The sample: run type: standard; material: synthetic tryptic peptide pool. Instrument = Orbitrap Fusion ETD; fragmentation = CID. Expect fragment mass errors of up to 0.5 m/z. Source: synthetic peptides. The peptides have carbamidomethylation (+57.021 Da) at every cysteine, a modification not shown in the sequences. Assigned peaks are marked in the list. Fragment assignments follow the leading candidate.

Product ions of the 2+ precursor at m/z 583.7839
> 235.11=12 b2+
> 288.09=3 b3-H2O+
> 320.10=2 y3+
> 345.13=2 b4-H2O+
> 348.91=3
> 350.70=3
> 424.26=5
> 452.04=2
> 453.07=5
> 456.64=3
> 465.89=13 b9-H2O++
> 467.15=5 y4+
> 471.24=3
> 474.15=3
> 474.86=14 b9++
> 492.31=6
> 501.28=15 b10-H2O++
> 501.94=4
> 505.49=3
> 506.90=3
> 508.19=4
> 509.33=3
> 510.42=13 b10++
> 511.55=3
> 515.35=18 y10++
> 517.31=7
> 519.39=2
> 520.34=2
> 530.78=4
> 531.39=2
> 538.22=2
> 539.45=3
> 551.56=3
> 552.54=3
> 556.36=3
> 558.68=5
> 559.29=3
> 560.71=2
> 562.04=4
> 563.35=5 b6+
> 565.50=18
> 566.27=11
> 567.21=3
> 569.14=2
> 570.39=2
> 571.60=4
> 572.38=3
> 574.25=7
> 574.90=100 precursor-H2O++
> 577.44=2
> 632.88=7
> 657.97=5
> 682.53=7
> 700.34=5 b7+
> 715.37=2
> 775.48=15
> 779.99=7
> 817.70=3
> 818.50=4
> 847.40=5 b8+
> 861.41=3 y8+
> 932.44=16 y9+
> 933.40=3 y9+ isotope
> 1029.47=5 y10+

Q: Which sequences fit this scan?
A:
1. HPAGSLHFTAE, probability 0.99

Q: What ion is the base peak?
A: For m/z 574.90, the assignment is precursor-H2O++: the whole peptide after loss of water.

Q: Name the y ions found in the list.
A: y3, y4, y8, y9 and y10.

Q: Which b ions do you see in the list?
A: b2, b6, b7, b8, b9 and b10.